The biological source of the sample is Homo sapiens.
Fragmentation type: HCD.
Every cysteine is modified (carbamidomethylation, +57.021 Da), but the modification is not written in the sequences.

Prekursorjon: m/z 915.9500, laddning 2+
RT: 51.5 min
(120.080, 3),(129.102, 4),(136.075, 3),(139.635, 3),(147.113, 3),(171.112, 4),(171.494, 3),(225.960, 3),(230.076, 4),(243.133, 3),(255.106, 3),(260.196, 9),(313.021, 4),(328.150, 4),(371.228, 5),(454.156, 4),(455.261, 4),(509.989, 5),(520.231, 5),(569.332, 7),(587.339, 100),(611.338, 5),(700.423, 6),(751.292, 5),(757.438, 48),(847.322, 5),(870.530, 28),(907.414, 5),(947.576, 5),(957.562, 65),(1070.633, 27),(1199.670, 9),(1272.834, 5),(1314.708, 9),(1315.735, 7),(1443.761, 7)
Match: GTNDEDELSLGLPTELK
ID confidence: very high
Molecular formula: C77H127N19O32
Monoisotopic mass: 1829.8895 Da
Share of listed intensity explained: 82%
Bonds covered: 11 of 16
Source protein: Reticulophagy regulator 1 (RETREG1, Q9H6L5)
Position in protein: 358-374
Taxon: Homo sapiens
Peak assignments: y1-H2O (129.102), y1 (147.113), int. LG (171.112), int. ND (230.076), int. EL (243.133), b3-H2O (255.106), y2 (260.196), int. PTE (328.150), y3-H2O (371.228), y5-H2O (569.332), y5 (587.339), y6 (700.423), y7 (757.438), y8 (870.530), y9 (957.562), y10 (1070.633), y11 (1199.670), y12 (1314.708), y13 (1443.761)